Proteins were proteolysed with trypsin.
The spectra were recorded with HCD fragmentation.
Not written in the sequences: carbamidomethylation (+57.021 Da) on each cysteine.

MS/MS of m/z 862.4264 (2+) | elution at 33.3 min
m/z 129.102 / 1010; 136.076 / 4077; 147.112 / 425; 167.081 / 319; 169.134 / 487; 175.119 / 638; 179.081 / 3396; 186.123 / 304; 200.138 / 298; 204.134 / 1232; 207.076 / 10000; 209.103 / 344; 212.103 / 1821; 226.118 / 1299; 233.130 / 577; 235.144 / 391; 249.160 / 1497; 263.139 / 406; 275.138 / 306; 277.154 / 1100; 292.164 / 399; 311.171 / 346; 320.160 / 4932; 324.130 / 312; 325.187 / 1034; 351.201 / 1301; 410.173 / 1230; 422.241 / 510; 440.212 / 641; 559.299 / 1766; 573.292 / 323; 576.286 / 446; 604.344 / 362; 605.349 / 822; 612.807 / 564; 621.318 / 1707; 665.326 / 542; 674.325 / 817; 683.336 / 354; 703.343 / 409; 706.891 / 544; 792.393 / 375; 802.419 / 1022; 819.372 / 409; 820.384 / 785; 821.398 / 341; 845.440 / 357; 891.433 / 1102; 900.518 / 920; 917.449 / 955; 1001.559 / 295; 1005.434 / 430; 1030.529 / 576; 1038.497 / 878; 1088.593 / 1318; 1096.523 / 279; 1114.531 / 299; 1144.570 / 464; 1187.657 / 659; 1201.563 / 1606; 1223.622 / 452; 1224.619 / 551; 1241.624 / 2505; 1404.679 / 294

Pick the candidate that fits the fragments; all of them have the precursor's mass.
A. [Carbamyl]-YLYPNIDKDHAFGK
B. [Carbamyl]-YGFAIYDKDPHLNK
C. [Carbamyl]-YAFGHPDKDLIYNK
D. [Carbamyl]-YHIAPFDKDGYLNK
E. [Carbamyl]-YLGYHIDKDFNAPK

Option A: [Carbamyl]-YLYPNIDKDHAFGK.

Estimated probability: 99%
Annotated peaks:
mz,ion
147.112,y1+
204.134,y2+
351.201,y3+
422.241,y4+
559.299,y5+
674.325,y6+
802.419,y7+
917.449,y8+
1030.529,y9+
1144.570,y10+
1241.624,y11+
621.318,y11++
1404.679,y12+
207.076,b1+
320.160,b2+
129.102,y1-H2O+
186.123,y2-H2O+
1223.622,y11-H2O+
612.807,y11-NH3++
179.081,a1+
292.164,a2+
209.103,int HA
212.103,int PN
249.160,int LY-CO
277.154,int LY
324.130,int DHA
325.187,int PNI
440.212,int PNID
683.336,int PNIDKD
136.076,Y immonium
1224.619,y11-H2O+ isotope